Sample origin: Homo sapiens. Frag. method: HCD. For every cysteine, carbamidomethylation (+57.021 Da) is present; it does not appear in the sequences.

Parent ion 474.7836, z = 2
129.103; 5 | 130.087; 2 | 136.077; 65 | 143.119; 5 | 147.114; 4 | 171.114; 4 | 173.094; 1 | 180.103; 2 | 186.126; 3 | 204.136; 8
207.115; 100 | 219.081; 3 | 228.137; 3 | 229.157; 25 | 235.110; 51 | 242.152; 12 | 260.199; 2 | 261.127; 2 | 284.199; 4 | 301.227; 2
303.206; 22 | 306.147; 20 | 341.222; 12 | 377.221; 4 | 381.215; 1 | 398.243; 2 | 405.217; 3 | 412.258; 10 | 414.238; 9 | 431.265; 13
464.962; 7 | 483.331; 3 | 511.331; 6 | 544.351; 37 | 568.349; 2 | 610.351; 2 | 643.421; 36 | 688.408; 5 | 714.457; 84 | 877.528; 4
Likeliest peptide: AYAVIQVGK (near certain)
Theoretical neutral mass: 947.5440 Da
Mass error: +9.1 ppm
Cleavages seen: 8 of 8
From protein: Rab11 family-interacting protein 1 (RAB11FIP1, Q6WKZ4)
Location: 41-49
Peak annotations: y1-18 (129.103) | y1-17 (130.087) | imm. Y (136.077) | internal AV-28 (143.119) | y1 (147.114) | internal AV (171.114) | y2-18 (186.126) | y2 (204.136) | a2 (207.115) | internal QV (228.137) | b2 (235.110) | internal IQ (242.152) | internal AVI (284.199) | y3 (303.206) | b3 (306.147) | internal VIQ (341.222) | a4 (377.221) | internal IQVG (398.243) | b4 (405.217) | internal AVIQ (412.258) | y4-17 (414.238) | y4 (431.265) | y5 (544.351) | y6 (643.421) | y7 (714.457) | y8 (877.528)